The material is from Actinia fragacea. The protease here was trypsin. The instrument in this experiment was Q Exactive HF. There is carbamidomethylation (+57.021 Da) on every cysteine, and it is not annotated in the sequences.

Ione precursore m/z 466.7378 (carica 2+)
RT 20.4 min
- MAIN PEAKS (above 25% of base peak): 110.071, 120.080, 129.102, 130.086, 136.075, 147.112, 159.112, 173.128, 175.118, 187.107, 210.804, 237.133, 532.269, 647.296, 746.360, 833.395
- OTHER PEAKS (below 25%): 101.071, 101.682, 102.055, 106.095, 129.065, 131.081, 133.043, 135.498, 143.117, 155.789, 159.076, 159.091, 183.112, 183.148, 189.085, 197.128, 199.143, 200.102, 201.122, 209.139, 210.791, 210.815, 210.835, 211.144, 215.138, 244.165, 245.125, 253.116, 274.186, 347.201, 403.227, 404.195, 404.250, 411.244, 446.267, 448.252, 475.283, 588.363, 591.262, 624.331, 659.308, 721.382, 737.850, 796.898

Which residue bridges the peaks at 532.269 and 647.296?
Measured gap 115.027 versus residue mass 115.027: a match to aspartate (D).

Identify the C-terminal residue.
Arginine, written R.

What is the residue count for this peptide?
A total of 8 residues.

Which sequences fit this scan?
* VSVDEVER (confident)

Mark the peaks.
{"y1 +R": 175.118, "y3 +VE": 403.227, "y4 +E": 532.269, "y5 +D": 647.296, "y6 +V": 746.360, "y7 +S": 833.395, "b2 +VS": 187.107, "a2": 159.112, "imm(E)": 102.055}

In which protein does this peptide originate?
Uncharacterized protein LOC116297105 (LOC116297105, A0A6P8I0S2, Actinia tenebrosa), residues 350 to 357.